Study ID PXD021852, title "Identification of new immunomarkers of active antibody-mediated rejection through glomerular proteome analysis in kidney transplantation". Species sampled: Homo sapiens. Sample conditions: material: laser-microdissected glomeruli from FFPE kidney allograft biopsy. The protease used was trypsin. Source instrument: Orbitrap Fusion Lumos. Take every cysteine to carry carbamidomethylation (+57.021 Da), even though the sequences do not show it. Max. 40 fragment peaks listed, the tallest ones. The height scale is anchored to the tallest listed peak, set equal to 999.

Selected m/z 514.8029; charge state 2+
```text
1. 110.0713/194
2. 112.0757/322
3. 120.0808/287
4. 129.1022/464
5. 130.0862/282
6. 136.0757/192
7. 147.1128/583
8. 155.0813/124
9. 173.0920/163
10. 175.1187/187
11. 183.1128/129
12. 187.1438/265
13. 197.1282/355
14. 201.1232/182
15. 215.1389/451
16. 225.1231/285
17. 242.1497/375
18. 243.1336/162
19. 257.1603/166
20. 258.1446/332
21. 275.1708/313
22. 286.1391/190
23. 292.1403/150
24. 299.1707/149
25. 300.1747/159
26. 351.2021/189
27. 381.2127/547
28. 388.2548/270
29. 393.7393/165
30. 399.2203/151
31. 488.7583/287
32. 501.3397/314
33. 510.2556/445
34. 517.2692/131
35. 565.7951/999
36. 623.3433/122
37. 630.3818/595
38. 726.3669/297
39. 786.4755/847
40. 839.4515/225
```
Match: ELK[Formyl]ELIQK [0.45]; else ELK[Formyl]ELLQK [0.45]
Observed mass: 1027.591 Da
Identified fragments for the leading candidate: 129.1022 y1-H2O; 130.0862 y1-NH3; 147.1128 y1; 215.1389 a2; 225.1231 b2-H2O; 242.1497 internal IQ; 243.1336 b2; 257.1603 y2-H2O; 258.1446 y2-NH3; 275.1708 y2; 286.1391 internal K[Formyl]E; 381.2127 b3-H2O; 388.2548 y3; 393.7393 y6(2+); 399.2203 b3; 501.3397 y4; 510.2556 b4-H2O; 623.3433 b5-H2O; 630.3818 y5; 786.4755 y6